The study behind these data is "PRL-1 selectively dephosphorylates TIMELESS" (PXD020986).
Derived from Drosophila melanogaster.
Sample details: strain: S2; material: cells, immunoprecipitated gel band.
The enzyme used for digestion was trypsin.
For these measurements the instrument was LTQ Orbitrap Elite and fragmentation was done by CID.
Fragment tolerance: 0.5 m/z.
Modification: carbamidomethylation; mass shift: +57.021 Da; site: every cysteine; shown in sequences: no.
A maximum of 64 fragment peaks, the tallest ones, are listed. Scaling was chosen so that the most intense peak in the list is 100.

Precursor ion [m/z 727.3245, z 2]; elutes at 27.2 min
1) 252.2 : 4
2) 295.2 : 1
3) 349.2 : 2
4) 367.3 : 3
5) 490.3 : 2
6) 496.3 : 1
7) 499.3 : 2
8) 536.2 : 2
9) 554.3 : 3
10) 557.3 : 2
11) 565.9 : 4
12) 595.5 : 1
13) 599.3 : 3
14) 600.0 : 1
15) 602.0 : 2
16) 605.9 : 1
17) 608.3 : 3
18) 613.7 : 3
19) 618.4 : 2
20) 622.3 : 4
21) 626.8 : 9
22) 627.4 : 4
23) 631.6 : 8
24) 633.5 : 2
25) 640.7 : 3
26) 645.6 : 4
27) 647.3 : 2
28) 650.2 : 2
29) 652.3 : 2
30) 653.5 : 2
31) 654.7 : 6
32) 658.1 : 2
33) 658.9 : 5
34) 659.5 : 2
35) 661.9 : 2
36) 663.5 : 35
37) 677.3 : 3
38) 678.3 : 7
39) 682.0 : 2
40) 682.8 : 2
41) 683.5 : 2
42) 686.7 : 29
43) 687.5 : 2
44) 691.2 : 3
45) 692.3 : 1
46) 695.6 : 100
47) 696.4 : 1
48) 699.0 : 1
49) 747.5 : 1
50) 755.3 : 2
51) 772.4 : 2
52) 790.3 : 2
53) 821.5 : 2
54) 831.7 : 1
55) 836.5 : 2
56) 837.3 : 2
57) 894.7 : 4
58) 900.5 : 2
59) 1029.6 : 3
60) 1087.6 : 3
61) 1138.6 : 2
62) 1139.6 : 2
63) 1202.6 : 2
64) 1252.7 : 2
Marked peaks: 554.3 -> y4 | 1087.6 -> y8 | 658.9 -> y10^2+ | 252.2 -> b2 | 367.3 -> b3 | 1029.6 -> b8-18
Proposed sequence: HNDEM(ox)EKFM(ox)LK - fairly high
PTMs: oxidation on M5 and oxidation on M9; Theoretical neutral mass: 1452.6377 Da; Explained intensity: 6%; Cleavages seen: 4 of 10; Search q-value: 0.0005; Observed mass: 1452.634 Da; Residues the ladder does not order: E4-K7, F8-K11